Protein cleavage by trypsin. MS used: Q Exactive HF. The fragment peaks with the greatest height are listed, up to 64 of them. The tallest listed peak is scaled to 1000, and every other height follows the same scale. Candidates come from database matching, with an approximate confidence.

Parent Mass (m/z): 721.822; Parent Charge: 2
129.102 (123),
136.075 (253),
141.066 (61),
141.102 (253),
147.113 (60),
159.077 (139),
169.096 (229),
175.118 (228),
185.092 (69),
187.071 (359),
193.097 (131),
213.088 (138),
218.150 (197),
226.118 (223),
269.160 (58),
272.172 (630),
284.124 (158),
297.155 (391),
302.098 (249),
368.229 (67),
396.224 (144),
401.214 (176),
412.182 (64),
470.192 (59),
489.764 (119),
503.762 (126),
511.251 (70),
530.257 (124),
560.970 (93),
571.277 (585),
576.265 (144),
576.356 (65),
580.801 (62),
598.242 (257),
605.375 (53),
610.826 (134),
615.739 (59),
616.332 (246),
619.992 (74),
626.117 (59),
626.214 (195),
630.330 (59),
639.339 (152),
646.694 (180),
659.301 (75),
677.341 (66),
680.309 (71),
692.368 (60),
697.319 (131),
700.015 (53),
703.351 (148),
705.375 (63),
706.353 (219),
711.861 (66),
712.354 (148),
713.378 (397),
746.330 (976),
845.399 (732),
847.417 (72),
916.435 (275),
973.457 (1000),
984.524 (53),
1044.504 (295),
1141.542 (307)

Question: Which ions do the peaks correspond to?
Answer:
141.102 PA-CO internal
159.077 a2
169.096 PA internal
175.118 y1
185.092 DP-CO internal
187.071 b2
213.088 DP internal
226.118 PAG internal
272.172 y2
284.124 DPA internal
297.155 PAGA internal
302.098 b3
396.224 PAGAV internal
401.214 y3
470.192 b5
530.257 y4
571.277 y11(2+)
598.242 b7
659.301 y5
697.319 b8
746.330 y6
845.399 y7
916.435 y8
973.457 y9
1044.504 y10
1141.542 y11

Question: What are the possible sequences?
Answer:
1. GEDPAGAVSEEEPR (0.99)

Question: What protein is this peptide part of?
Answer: R3H and coiled-coil domain-containing protein 1 (R3hcc1, Q8BSI6), residues 159 to 172.

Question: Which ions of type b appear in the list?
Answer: b2, b3, b5, b7 and b8.

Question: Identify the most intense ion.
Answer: The ion y9 accounts for m/z 973.457: the last 9 residues (GAVSEEEPR), charge 1+.